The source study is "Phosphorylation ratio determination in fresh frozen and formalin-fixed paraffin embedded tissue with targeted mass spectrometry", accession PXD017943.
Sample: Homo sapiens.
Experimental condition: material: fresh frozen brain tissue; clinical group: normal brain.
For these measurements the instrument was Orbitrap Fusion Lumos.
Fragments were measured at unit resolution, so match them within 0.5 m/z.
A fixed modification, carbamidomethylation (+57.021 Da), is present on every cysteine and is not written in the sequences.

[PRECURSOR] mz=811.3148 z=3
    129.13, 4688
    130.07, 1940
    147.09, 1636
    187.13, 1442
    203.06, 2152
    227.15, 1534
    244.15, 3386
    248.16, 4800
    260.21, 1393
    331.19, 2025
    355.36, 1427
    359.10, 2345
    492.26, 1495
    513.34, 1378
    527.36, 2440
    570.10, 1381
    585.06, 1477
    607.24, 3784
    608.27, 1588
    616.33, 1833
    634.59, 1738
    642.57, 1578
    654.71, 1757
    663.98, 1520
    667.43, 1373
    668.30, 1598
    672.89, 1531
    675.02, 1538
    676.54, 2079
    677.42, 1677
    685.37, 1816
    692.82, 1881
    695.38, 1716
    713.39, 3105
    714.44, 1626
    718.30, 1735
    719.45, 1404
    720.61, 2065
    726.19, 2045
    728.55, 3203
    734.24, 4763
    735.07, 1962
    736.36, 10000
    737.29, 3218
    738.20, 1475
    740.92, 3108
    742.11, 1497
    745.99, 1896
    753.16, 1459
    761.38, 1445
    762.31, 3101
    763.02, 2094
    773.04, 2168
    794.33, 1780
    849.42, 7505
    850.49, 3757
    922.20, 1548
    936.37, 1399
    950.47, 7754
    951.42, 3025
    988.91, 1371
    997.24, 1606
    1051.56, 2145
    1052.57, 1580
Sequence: SDGVKES(+79.97)SES(+79.97)TNTTIEDEDTK
Confidence in the match: outside chance, 25%
Also possible: SDGVKES(+79.97)SEST(+79.97)NTTIEDEDTK [outside chance, 20%]; SDGVKESS(+79.97)ES(+79.97)TNTTIEDEDTK [outside chance, 20%]; SDGVKESS(+79.97)EST(+79.97)NTTIEDEDTK [outside chance, 15%]
The peaks do not settle the modification site.
Neutral mass: 2430.923 Da
Explained peaks for the leading candidate:
ion	m/z
y(1)	147.09
y(2)	248.16
y(4)	492.26
y(5)	607.24
y(6)	736.36
y(7)	849.42
y(8)	950.47
y(9)	1051.56
b(2)	203.06
b(3)	260.21
b(4)	359.10
b(5)^2	244.15
b(6)	616.33
y(1)-H2O	129.13
y(6)-H2O	718.30
y(12)-H3PO4^2	668.30
b(7)-H3PO4	685.37
b(13)-H3PO4^2	692.82
a(4)	331.19
y(5) M+1	608.27
y(6) M+1	737.29
y(7) M+1	850.49
y(8) M+1	951.42
y(9) M+1	1052.57